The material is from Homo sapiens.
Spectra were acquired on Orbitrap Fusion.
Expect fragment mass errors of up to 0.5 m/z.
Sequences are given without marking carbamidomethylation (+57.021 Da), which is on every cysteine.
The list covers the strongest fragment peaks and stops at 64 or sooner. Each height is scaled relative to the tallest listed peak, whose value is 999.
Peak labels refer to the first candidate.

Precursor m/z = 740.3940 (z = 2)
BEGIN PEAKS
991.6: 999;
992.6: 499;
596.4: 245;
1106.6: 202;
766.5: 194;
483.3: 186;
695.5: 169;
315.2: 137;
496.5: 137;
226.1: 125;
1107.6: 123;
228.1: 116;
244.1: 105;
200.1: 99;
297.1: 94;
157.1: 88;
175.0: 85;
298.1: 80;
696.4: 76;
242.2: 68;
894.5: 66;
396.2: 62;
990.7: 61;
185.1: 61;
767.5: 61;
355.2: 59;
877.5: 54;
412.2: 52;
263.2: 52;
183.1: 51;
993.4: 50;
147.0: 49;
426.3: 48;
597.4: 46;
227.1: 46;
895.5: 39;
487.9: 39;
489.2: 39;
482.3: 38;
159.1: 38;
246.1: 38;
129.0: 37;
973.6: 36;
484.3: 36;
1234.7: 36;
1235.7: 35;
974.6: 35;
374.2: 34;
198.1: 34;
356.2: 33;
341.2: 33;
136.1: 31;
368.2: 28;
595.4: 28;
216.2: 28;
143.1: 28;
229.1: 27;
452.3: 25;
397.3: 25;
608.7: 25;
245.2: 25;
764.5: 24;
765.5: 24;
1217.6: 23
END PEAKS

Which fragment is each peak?
185.1 y1 | 242.2 y2 | 355.2 y3 | 426.3 y4 | 483.3 y5 | 596.4 y6 | 695.5 y7 | 766.5 y8 | 894.5 y9 | 991.6 y10 | 496.5 y10^2 | 1106.6 y11 | 1234.7 y12 | 175.0 b2 | 246.1 b3 | 374.2 b4 | 489.2 b5 | 877.5 y9-NH3 | 973.6 y10-H2O | 1217.6 y12-NH3 | 157.1 b2-H2O | 228.1 b3-H2O | 147.0 a2 | 484.3 y5 13C | 597.4 y6 13C | 895.5 y9 13C | 992.6 y10 13C

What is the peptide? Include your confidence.
SSAQDPQAVLGALGR[Label:13C(6)15N(4)]
Est. probability: 99%